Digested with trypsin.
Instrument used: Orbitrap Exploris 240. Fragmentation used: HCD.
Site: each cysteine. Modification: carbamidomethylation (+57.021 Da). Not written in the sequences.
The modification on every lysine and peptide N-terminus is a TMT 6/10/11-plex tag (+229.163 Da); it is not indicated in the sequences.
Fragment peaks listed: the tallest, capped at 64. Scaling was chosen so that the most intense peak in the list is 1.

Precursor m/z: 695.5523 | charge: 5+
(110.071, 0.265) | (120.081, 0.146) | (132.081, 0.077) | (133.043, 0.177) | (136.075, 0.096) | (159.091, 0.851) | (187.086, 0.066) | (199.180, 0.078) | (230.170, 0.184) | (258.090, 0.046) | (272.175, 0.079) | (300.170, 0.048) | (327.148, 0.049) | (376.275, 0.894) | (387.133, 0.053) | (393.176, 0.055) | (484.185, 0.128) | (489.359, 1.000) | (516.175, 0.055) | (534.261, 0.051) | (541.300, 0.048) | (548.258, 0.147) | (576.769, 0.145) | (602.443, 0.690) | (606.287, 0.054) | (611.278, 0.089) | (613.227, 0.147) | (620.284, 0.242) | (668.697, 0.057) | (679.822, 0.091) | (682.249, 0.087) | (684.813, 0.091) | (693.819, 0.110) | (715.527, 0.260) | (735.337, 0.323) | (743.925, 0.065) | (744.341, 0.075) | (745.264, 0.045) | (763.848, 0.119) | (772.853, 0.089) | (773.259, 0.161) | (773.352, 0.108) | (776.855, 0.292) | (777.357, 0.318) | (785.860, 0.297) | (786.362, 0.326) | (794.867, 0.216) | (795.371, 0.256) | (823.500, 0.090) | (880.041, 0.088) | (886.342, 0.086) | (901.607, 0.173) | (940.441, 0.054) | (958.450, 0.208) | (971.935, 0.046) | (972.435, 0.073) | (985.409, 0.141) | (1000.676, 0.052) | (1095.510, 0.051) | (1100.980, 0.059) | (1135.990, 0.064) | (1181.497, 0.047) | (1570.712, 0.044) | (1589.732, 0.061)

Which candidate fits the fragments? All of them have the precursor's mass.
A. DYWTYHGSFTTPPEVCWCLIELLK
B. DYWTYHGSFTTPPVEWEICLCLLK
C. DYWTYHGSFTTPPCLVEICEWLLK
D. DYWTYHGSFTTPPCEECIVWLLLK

Option: D; peptide: DYWTYHGSFTTPPCEECIVWLLLK.

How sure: secure
Fragment assignments:
  489.359 y2
  376.275 y1
  159.091 imm. W
  602.443 y3
  786.362 b11-H2O++ 13C
  735.337 b10-H2O++
  785.860 b11-H2O++
  110.071 imm. H
  715.527 y4
  795.371 b11++ 13C
  620.284 b8++
  794.867 b11++
  958.450 b5
  230.170 intact tag
  133.043 imm. C(cam)
  901.607 y5
  773.259 internal PPCEEC
  613.227 internal PPCEE
  548.258 b6++
  120.081 imm. F
  576.769 b7++
  484.185 internal PPCE
  693.819 b9++
  136.075 imm. Y
  684.813 b9-H2O++
  611.278 b8-H2O++
  272.175 internal WL-CO
  744.341 b10++
  972.435 b14++ 13C
  1100.980 b16++
  516.175 internal PCEE
  393.176 internal GSFT
  940.441 b5-H2O
  387.133 internal PCE
  1000.676 y6
  1095.510 b6
  300.170 internal WL
  258.090 internal PC
  971.935 b14++
  1570.712 b11-H2O